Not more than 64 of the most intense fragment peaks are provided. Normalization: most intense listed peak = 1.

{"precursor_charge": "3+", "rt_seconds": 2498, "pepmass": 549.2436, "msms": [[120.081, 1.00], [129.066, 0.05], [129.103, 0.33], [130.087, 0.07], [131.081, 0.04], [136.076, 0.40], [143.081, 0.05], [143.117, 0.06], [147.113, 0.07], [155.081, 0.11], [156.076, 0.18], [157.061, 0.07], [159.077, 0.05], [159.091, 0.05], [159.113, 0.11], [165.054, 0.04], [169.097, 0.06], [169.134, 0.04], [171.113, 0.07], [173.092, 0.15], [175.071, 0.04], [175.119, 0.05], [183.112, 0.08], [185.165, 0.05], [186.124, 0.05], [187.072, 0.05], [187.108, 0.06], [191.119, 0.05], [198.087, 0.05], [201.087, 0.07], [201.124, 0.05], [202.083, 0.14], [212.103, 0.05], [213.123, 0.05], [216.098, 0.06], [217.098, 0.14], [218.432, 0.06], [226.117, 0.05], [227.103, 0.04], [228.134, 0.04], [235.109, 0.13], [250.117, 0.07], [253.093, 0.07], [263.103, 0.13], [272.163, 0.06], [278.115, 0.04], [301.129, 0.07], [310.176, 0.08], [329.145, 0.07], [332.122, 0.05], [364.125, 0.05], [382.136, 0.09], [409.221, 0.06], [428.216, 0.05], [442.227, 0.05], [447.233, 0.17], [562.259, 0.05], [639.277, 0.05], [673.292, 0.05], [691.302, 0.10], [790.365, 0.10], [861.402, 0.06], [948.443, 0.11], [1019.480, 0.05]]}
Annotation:
120.08 imm(F)
129.10 y1-H2O
130.09 y1-NH3
131.08 internal AS-CO
136.08 imm(Y)
143.12 internal AV-CO
147.11 y1
159.08 internal AS
171.11 internal AV
202.08 internal SN
235.11 a2
250.12 internal NY-CO
253.09 internal DH
263.10 b2
278.12 internal NY
301.13 internal HY
310.18 y2
332.12 b3-H2O
364.13 internal EDH-H2O
382.14 internal EDH
447.23 y3
562.26 y4
673.29 y5-H2O
691.30 y5
790.37 y6
861.40 y7
948.44 y8
1019.48 y9
Rank 1: FDSNYASAVEDHYK
ID confidence: 99%
Modifications: none | Elemental formula: C73H100N18O26 | Calculated mass: 1644.7056 Da | Precursor mass error: +2.0 ppm | Explained intensity: 61%

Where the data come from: Recorded for this sample: material: conidial surface peptides (trypsin shaving); medium: potato dextrose agar. Proteolysis: trypsin. Analysis was carried out on Q Exactive HF.